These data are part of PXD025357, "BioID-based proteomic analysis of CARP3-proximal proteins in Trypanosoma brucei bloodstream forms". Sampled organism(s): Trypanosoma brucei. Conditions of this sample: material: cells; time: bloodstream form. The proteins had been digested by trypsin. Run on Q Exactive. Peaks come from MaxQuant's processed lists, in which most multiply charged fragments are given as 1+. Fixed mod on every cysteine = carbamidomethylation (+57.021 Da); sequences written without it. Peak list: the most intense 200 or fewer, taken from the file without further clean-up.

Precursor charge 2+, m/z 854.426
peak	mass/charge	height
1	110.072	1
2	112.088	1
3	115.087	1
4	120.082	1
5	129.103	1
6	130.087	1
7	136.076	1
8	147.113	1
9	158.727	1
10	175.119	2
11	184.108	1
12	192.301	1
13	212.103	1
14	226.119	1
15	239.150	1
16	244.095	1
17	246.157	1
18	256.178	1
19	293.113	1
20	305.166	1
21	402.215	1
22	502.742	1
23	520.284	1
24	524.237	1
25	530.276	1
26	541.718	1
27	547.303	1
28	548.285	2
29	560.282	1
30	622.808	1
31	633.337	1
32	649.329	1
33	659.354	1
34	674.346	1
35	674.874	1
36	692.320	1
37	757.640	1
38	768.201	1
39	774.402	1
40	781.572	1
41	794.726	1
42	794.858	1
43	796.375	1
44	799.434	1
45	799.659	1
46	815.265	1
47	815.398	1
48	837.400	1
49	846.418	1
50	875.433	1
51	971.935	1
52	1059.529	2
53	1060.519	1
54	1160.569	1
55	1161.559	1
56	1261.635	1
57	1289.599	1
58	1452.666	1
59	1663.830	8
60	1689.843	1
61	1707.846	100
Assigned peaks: y1 +R = 175.119 | y5 = 547.303 | y10 = 1059.529 | y11 +T = 1160.569 | y12 +E = 1289.599 | y13 +Y = 1452.666 | b2 +VR = 256.178 | b4 +YE = 548.285 | b5 +T = 649.329 | b7 +PE = 875.433 | b9 +GQ = 1060.519 | b10 +T = 1161.559 | y2-NH3 = 305.166 | y14-NH3^2+ = 796.375 | b2-NH3 = 239.150 | b3-NH3 = 402.215 | b4-H2O = 530.276 | p = 1707.846 | R-NH3 immonium = 112.088 | F immonium = 120.082 | Y immonium = 136.076
Peptide: VRYETPEGQTPGAFR
ID confidence: high
PTMs: none
Molecular formula: C75H114N22O24
Calculated monoisotopic mass: 1706.8376 Da
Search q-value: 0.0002
Source protein: Ubiquitin-like 1-activating enzyme E1A (Tb09.211.3610, Q38DE8)
Location: 262-276